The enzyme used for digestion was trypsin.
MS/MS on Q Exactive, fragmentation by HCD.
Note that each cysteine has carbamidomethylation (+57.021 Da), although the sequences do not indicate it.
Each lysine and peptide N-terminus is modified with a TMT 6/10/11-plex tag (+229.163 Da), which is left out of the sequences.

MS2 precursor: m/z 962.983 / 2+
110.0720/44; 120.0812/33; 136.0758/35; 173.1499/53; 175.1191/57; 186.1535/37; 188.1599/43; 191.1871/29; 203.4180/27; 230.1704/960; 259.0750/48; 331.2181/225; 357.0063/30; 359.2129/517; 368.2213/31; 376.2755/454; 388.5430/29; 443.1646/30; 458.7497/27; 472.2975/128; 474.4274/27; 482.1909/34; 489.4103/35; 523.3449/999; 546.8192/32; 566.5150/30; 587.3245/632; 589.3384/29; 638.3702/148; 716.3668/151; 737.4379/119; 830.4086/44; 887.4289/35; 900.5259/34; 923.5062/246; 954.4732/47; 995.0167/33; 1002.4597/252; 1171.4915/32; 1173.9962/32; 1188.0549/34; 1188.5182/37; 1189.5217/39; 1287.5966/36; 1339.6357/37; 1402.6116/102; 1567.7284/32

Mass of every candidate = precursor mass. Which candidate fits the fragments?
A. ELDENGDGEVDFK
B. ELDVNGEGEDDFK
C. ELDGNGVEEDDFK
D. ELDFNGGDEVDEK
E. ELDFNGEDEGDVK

The answer is A, ELDENGDGEVDFK. Tally of matched b and y ions: 15 for A, 8 for B, 8 for C, 4 for D and 4 for E.

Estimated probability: 99%
Explained peaks: 120.0812 [imm F], 230.1704 [cleaved tag], 331.2181 [a1], 359.2129 [b1], 376.2755 [y1], 472.2975 [b2], 523.3449 [y2], 587.3245 [b3], 638.3702 [y3], 716.3668 [b4], 737.4379 [y4], 830.4086 [b5], 887.4289 [b6], 923.5062 [y6], 954.4732 [precursor-NH3^2+], 1002.4597 [b7], 1171.4915 [b9-NH3], 1188.5182 [b9], 1189.5217 [b9 M+1], 1287.5966 [b10], 1402.6116 [b11]